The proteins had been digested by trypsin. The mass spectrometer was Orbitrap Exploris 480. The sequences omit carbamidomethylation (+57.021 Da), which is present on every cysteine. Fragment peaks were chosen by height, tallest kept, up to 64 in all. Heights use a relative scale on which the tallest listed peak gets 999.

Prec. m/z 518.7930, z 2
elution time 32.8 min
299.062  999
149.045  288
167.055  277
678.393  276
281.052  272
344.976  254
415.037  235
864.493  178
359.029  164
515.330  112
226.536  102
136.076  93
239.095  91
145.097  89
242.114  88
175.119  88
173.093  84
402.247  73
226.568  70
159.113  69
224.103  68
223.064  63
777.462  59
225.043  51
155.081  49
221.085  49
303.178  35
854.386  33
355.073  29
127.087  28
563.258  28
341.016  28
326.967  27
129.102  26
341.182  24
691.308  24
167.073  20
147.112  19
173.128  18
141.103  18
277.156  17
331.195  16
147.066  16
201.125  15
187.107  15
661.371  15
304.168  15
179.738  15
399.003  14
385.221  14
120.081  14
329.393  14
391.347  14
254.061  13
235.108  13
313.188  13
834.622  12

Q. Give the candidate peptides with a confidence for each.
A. ATSVYLVQR
Certainty: confident

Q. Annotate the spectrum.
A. 136.076 [imm(Y)] | 145.097 [a2] | 155.081 [b2-H2O] | 173.093 [b2] | 175.119 [y1] | 242.114 [b3-H2O] | 303.178 [y2] | 341.182 [b4-H2O] | 385.221 [y3-NH3] | 402.247 [y3] | 515.330 [y4] | 661.371 [y5-NH3] | 678.393 [y5] | 777.462 [y6] | 864.493 [y7]

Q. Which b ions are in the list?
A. b2.

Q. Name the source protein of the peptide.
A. DIS3-like exonuclease 2 (DAEQUDRAFT_660280, A0A165U432, Daedalea quercina), residues 944 to 952 (not unique: other genes encoding it, 1).